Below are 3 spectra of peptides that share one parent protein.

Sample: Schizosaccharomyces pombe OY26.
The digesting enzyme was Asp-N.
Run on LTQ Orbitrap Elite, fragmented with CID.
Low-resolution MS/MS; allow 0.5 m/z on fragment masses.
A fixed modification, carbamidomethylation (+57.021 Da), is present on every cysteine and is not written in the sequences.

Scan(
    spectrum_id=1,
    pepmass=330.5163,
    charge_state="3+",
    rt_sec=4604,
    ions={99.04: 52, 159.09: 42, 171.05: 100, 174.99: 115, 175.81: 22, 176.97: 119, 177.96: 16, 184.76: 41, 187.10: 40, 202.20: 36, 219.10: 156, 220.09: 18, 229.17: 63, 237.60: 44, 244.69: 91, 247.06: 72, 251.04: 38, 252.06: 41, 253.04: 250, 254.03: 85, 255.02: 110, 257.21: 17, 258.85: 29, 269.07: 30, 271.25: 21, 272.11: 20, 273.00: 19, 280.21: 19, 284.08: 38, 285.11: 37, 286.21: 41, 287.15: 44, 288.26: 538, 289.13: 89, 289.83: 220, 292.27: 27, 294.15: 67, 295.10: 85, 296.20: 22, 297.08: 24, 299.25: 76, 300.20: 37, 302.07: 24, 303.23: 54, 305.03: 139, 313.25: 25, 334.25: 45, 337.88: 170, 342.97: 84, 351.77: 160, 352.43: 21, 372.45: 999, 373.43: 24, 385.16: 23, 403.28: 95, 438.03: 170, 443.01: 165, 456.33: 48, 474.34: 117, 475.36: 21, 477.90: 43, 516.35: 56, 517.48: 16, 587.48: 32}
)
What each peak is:
  174.99 y1
  288.26 y2
  474.34 y3
  587.48 y4
  372.45 y5(2+)
  438.03 y6(2+)
  247.06 b2
  403.28 b3
  516.35 b4
  351.77 b5(2+)
  219.10 a2
  159.09 Imm-W
  475.36 y3 M+1
  517.48 b4 M+1
Plausible peptides:
* DMRLWLR 0.99

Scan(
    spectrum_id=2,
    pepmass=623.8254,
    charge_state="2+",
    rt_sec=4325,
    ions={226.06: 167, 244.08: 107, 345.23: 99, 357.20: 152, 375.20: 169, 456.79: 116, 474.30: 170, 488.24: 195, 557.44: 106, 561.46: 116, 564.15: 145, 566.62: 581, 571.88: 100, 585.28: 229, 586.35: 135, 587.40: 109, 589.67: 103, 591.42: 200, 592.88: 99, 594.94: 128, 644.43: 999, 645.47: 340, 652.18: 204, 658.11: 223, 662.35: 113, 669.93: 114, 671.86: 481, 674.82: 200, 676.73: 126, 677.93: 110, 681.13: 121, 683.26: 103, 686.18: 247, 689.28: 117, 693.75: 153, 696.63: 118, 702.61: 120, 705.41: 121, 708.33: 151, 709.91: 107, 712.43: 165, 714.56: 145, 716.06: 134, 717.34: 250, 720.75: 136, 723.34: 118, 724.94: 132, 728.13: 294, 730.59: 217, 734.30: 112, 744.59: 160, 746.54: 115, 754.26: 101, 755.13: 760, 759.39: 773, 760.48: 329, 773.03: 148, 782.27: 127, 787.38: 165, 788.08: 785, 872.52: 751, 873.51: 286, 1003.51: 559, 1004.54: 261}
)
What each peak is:
  345.23 y3
  474.30 y4
  587.40 y5
  644.43 y6
  759.39 y7
  872.52 y8
  1003.51 y9
  566.62 y10(2+)
  244.08 b2
  375.20 b3
  488.24 b4
  226.06 b2-18
  357.20 b3-18
  585.28 b5-18
  645.47 y6 M+1
  760.48 y7 M+1
  873.51 y8 M+1
  1004.54 y9 M+1
Plausible peptides:
* DKMLDGLEAVR 0.99

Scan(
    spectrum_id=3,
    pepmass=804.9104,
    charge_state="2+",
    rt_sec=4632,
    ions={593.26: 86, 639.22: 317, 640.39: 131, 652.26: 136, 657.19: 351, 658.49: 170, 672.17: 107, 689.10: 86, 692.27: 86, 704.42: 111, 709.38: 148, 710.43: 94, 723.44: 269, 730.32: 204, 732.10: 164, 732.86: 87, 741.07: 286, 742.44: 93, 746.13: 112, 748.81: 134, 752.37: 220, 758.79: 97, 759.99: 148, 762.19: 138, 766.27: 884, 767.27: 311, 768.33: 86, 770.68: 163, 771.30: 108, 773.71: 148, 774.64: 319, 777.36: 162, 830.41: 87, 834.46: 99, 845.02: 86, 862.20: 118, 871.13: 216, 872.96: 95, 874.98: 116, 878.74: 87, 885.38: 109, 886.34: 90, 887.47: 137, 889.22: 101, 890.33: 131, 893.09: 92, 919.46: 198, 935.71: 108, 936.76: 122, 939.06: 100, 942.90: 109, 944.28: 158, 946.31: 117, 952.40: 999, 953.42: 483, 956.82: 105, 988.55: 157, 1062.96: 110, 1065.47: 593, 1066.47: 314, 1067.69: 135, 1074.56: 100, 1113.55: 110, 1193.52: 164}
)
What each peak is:
  652.26 y6
  709.38 y7
  766.27 y8
  952.40 y9
  1065.47 y10
  1193.52 y11
  657.19 b6
  1113.55 b10
  692.27 y7-17
  639.22 b6-18
  640.39 b6-18 M+1
  767.27 y8 M+1
  953.42 y9 M+1
  1066.47 y10 M+1
Plausible peptides:
* (ac)-ASSQKLWGGRFTGAT 0.99

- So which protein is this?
  Probable argininosuccinate lyase (argx, P50514).

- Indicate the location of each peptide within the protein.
  ASSQKLWGGRFTGAT (2-16), DKMLDGLEAVR (60-70), DMRLWLR (120-126).

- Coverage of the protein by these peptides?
  covered=33; length=460 residues; coverage=7%